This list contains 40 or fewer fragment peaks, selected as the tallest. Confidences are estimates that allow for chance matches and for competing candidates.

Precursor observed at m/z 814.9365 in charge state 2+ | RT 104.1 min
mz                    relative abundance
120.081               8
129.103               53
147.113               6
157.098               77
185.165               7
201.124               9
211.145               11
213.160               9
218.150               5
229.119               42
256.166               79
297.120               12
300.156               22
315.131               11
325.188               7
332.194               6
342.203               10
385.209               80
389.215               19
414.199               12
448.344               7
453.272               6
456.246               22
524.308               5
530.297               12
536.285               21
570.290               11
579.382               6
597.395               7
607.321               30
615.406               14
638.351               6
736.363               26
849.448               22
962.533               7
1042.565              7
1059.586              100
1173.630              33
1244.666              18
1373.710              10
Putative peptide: [+43.0058]-IVEANPLLEAFGNAK [very high]
Mods: carbamylation on the N-terminus
Elemental formula: C73H117N19O23
Precursor mass error: +0.9 ppm
Share of listed intensity explained: 92%
Cleavages seen: 14 of 14
Source protein: Unconventional myosin-VI (MYO6, Q9UM54)
Location: 182-196
Species: Homo sapiens
Neutral mass: 1627.858 Da
Order not fixed by the main ion series: none
Fragment ions:
- 120.081: F immonium
- 129.103: a1
- 147.113: y1
- 157.098: b1
- 201.124: y2-NH3
- 211.145: int PL
- 218.150: y2
- 229.119: int VE
- 256.166: b2
- 297.120: int EAN-H2O
- 300.156: int VEA
- 315.131: int EAN
- 325.188: int NPL
- 332.194: y3
- 385.209: b3
- 389.215: y4
- 414.199: int VEAN
- 453.272: int PLLE
- 456.246: b4
- 524.308: int PLLEA
- 530.297: y10++
- 536.285: y5
- 570.290: b5
- 607.321: y6
- 736.363: y7
- 849.448: y8
- 962.533: y9
- 1042.565: y10-NH3
- 1059.586: y10
- 1173.630: y11
- 1244.666: y12
- 1373.710: y13

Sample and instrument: The sample material stems from Homo sapiens. Conditions of this sample: material: kidney tissue; method: LC-MS/MS, Q Exactive HF. Protein digestion was performed with trypsin. Ion dissociation was performed by HCD.